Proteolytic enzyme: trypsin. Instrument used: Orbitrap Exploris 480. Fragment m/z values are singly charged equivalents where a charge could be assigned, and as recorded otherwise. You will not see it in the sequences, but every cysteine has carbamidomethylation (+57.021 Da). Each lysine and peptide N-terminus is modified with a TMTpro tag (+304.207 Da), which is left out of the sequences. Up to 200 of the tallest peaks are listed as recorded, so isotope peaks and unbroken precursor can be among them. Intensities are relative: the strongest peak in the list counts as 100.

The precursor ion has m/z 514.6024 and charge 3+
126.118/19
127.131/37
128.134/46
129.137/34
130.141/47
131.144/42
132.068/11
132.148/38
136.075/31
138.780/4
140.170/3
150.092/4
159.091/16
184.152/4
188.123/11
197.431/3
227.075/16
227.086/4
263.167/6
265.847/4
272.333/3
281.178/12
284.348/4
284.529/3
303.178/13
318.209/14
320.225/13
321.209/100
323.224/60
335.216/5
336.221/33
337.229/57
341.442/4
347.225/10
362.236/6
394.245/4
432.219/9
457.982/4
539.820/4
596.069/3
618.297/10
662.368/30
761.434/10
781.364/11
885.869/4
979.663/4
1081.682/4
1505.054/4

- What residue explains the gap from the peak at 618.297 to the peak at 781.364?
  That is a gap of 163.067, so it matches tyrosine (Y) (residue mass 163.063).

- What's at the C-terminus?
  Arginine, symbol R.

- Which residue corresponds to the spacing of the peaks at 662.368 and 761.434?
  The difference is 99.066, which corresponds to valine (V), residue mass 99.068.

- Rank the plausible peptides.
  IEDVYWEQR - 0.99

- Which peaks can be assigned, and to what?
  y2 (303.178); y3 (432.219); y4 (618.297); y5 (781.364); b3 (662.368); b4 (761.434); imm Y (136.075); imm W (159.091); tag reporter (126.118); tag reporter (127.131); tag reporter (128.134); tag reporter (129.137); tag reporter (130.141); tag reporter (131.144); tag reporter (132.148)

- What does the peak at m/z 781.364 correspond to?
  m/z 781.364 = y5; the last 5 residues (YWEQR), charge 1+.